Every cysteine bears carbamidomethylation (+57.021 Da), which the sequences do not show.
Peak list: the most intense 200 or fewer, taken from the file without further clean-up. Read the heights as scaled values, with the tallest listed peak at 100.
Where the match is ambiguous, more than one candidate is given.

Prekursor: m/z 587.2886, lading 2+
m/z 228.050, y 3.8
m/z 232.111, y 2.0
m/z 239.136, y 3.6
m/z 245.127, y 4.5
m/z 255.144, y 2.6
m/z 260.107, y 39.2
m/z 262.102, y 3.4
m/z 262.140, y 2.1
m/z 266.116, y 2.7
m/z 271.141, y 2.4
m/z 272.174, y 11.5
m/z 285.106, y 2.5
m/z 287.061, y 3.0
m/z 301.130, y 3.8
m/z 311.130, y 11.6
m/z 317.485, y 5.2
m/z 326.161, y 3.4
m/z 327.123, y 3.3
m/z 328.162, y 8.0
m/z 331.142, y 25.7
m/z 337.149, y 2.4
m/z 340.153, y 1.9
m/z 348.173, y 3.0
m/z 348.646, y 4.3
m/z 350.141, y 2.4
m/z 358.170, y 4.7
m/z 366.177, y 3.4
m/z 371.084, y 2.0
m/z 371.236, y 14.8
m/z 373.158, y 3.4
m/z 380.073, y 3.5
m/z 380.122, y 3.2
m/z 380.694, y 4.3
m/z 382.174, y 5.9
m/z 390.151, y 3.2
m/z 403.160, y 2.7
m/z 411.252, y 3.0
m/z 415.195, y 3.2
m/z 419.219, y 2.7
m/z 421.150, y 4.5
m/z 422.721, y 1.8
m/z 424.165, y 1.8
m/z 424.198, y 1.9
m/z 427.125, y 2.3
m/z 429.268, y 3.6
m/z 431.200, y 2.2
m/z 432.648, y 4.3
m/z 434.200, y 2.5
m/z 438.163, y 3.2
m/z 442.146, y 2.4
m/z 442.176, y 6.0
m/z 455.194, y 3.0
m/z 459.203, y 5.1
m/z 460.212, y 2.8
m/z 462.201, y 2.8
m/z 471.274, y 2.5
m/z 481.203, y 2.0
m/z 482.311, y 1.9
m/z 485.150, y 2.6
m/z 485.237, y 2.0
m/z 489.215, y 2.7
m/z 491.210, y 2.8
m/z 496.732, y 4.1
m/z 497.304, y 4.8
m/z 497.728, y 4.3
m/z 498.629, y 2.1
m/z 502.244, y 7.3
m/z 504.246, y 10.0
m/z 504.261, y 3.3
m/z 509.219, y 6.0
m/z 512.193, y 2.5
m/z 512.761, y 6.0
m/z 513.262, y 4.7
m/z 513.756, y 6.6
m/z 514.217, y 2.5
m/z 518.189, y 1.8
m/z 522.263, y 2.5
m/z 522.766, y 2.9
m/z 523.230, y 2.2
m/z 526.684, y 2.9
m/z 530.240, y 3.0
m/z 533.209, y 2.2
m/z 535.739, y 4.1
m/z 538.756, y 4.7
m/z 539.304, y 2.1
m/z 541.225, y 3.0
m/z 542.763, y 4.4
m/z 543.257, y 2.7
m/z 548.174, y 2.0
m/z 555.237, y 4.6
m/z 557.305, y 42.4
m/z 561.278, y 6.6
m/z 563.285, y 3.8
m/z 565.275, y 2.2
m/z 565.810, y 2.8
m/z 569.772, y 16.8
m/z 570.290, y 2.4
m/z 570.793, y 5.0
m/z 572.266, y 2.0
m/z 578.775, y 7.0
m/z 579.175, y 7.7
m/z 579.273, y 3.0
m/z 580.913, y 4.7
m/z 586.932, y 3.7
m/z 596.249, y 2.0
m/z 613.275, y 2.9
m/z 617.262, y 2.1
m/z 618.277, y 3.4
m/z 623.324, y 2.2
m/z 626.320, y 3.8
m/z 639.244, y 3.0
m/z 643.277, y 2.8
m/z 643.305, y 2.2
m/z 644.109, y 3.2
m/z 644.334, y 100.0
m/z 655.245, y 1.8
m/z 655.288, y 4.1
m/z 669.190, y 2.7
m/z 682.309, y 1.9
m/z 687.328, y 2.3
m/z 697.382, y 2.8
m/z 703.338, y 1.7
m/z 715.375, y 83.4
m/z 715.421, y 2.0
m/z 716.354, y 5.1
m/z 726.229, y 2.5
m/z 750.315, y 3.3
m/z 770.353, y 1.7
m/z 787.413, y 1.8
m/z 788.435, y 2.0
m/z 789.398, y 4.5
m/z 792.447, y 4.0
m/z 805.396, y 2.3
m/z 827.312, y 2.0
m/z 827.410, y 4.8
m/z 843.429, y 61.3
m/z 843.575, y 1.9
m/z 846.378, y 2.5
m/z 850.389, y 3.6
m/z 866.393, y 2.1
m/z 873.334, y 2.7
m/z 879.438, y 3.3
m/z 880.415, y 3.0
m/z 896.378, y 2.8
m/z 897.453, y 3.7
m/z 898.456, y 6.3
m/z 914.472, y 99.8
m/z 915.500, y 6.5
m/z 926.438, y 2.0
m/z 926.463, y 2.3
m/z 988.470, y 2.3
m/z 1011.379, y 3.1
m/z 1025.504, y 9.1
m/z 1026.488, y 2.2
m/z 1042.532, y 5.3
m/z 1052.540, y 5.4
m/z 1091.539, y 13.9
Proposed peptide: MQAQASGEVPR
Posterior probability: 0.99
Modifications: none
Molecular formula: C47H80N16O17S
Explained intensity: 55%
Cleavages seen: 8 of 10
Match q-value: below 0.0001
Protein match: Curli production assembly/transport component csgg (CCNA_02207, A0A0H3CBG3)
Identified fragments: 232.111 [a2]; 255.144 [y2-NH3]; 260.107 [b2]; 271.141 [internal AQA]; 272.174 [y2]; 328.162 [internal QAQ]; 331.142 [b3]; 371.236 [y3]; 442.176 [b4-NH3]; 459.203 [b4]; 502.244 [a5]; 512.761 [y10-H2O++]; 513.262 [y10-H2O++ 13C]; 530.240 [b5]; 557.305 [y5]; 578.775 [parent-NH3++]; 579.273 [parent-NH3++ 13C]; 626.320 [y6-H2O]; 644.334 [y6]; 715.375 [y7]; 843.429 [y8]; 897.453 [y9-NH3]; 914.472 [y9]; 1025.504 [y10-NH3]; 1042.532 [y10]

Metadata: Sample from Caulobacter vibrioides NA1000. Conditions of this sample: strain: NA1000; material: whole cells. Digestion enzyme: trypsin. Mass spectrometer used: timsTOF Pro.